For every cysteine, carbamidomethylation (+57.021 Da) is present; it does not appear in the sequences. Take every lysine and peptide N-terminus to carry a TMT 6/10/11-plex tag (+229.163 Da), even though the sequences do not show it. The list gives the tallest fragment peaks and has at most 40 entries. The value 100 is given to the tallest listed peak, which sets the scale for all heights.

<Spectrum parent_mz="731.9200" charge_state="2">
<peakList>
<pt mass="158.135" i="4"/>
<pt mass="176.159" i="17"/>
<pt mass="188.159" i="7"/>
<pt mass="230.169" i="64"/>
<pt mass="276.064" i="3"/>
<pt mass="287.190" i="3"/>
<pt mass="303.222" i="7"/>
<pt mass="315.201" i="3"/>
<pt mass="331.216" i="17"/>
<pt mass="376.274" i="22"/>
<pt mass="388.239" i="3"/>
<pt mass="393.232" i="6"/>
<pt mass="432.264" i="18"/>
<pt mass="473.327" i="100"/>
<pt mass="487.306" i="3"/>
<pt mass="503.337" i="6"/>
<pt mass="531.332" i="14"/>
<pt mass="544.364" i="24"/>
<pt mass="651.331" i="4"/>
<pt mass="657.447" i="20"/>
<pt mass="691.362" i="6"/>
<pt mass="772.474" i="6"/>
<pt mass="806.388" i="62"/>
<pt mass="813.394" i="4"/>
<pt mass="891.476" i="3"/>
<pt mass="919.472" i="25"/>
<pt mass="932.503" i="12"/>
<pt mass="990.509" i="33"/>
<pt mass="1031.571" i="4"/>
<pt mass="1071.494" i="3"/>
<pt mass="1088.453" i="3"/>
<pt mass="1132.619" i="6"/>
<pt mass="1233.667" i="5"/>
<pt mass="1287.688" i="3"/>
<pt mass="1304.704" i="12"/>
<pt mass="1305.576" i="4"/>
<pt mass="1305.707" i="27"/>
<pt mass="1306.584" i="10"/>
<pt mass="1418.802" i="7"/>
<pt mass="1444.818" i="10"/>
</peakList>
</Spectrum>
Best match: TTVCDIAPK
Probability correct: 99%
Mods: only the fixed ones
Theoretical neutral mass: 1461.8267 Da
Error: -0.9 ppm
Matched intensity: 77%
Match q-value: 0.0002
Protein match: Tubulin beta chain (NEMVEDRAFT_v1g196813, A7RGG3)
Species: Nematostella vectensis
Stretches of unproven order: none
Peak assignments: 230.17 tag ion | 276.06 internal CD | 303.22 a1 | 331.22 b1 | 376.27 y1 | 432.26 b2 | 473.33 y2 | 503.34 a3 | 531.33 b3 | 544.36 y3 | 657.45 y4 | 691.36 b4 | 772.47 y5 | 806.39 b5 | 891.48 a6 | 919.47 b6 | 932.50 y6 | 990.51 b7 | 1031.57 y7 | 1132.62 y8

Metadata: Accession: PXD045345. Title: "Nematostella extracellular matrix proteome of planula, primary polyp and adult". The analysed material came from Nematostella vectensis. Sample conditions: material: decellularized mesoglea (extracellular matrix). The peptides come from proteins digested with trypsin. Mass spectrometer used: Q Exactive.